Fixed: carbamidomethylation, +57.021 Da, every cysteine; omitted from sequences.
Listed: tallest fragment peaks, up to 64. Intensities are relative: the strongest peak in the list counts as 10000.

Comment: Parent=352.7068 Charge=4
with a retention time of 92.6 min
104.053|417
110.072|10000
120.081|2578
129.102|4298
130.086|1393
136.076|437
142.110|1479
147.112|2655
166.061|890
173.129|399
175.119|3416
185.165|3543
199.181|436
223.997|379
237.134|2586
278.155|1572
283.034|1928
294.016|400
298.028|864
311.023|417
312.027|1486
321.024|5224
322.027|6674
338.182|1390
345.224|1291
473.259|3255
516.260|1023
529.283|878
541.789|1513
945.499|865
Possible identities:
#1 ILVHPDKDLVMK (90%)
Modifications: none | Monoisotopic mass: 1406.7956 Da | Error: +1.8 ppm | Matched intensity: 41% | Bond coverage: 4 of 11 | From protein: Methyl-accepting chemotaxis protein McpG (mcpG, Q88N45) | Taxon: Pseudomonas putida | Measured neutral mass: 1406.798 Da | Stretches of unproven order: I1-V3, P5-V10
Matched peaks: 104.053 imm M, 110.072 imm H, 129.102 y1-H2O, 130.086 y1-NH3, 147.112 y1, 199.181 a2, 278.155 y2, 473.259 y8 2+, 541.789 y9 2+, 945.499 y8

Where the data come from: In terms of species, the sample is from Pseudomonas putida KT2440. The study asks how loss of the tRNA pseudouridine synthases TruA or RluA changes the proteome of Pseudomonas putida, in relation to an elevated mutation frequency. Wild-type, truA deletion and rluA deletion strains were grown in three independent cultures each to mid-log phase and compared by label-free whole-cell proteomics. The sample: strain: PaW85 (KT2440 isogenic); material: whole cells; genotype: rluA deletion; medium: M9 glucose + casamino acids; time: mid-log phase. Digestion: trypsin. Instrument = LTQ Orbitrap XL.